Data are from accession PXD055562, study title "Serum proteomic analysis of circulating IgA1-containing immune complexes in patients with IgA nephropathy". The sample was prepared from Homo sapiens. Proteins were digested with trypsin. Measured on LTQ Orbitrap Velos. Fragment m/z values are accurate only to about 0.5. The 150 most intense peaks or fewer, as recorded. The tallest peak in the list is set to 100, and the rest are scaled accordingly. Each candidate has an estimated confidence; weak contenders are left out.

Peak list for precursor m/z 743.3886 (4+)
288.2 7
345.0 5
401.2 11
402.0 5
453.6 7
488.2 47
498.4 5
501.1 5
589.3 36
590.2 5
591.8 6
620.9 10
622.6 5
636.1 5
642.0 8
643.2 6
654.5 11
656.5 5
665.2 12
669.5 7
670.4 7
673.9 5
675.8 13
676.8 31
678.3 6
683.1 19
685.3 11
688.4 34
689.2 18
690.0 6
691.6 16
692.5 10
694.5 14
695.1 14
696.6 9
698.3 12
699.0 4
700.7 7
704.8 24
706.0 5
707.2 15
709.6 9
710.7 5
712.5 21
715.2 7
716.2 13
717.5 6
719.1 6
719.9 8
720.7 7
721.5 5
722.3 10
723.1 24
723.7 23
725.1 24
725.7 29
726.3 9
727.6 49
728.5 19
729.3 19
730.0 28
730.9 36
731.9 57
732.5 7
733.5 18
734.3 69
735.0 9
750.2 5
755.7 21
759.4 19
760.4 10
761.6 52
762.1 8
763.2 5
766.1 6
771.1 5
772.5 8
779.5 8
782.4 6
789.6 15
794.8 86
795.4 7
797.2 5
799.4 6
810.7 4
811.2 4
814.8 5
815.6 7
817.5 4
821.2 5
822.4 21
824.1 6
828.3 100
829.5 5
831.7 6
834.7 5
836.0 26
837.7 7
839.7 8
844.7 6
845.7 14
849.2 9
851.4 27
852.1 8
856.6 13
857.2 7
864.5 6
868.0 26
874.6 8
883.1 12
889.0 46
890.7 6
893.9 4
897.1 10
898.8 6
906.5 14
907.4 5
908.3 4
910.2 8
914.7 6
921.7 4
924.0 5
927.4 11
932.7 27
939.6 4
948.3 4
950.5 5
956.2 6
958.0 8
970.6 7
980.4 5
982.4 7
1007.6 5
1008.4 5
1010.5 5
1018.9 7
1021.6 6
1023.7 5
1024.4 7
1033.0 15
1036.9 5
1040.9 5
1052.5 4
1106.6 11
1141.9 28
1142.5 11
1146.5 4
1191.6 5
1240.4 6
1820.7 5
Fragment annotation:
ion	m/z
y2	288.2
y3	401.2
y4	488.2
y5	589.3
y5 M+1	590.2
y6-18	670.4
y6	688.4
y6 M+1	689.2
y13(2+)	698.3
y7	759.4
y7 M+1	760.4
b20(3+)	761.6
y21(3+)	779.5
b21(3+)	794.8
b6	821.2
b22(3+)	828.3
y8	906.5
y8 M+1	907.4
b17(2+)	982.4
y9	1007.6
b18(2+)	1033.0
b19(2+)	1106.6
b20(2+)	1141.9
Best candidate: EKYLTWASRQEPSQGTTTFAVTSILR (prob. 90%)
Theoretical neutral mass: 2969.5247 Da
Precursor error: +0.2 ppm
Intensity explained: 28%
Cleavages seen: 11 of 25
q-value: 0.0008
Protein match: Immunoglobulin heavy constant alpha 1 (IGHA1, P01876)
Taxon: Homo sapiens
Order not fixed by the main ion series: E1-T5, A7-S13, Q14-T17, L25-R26